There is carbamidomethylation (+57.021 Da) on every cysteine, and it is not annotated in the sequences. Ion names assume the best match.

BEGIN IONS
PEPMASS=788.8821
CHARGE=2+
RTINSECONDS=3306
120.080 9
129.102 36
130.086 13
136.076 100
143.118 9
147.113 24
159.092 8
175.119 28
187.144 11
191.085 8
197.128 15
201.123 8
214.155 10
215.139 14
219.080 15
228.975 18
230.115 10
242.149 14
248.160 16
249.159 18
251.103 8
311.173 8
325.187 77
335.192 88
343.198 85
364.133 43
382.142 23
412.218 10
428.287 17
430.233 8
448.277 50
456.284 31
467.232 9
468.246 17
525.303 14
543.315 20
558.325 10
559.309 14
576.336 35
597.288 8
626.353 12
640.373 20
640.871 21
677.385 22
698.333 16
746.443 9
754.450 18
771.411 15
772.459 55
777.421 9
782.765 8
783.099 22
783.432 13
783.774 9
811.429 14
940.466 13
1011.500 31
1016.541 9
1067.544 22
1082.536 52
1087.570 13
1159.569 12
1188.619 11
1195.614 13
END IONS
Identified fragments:
y1+: 147.113
y4+: 468.246
y5+: 597.288
y6+: 698.333
y7+: 811.429
y8+: 940.466
y9+: 1011.500
y10+: 1082.536
y11+: 1195.614
b2+: 219.080
b3+: 382.142
y1-H2O+: 129.102
y1-NH3+: 130.086
b3-H2O+: 364.133
a2+: 191.085
imm. Y: 136.076
Best match: MSYIAAELTESAYK, probability 0.99
Mods: none
Precursor error: +0.4 ppm
Backbone bonds with an ion: 10 of 13
Residues the ladder does not order: M1-S2, S11-Y13

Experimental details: Sample conditions: organism: Metallosphaera javensis; material: whole cells; treatment: none (host monoculture). The proteins underwent trypsin digestion. MS/MS on Orbitrap Exploris 480, fragmentation by HCD.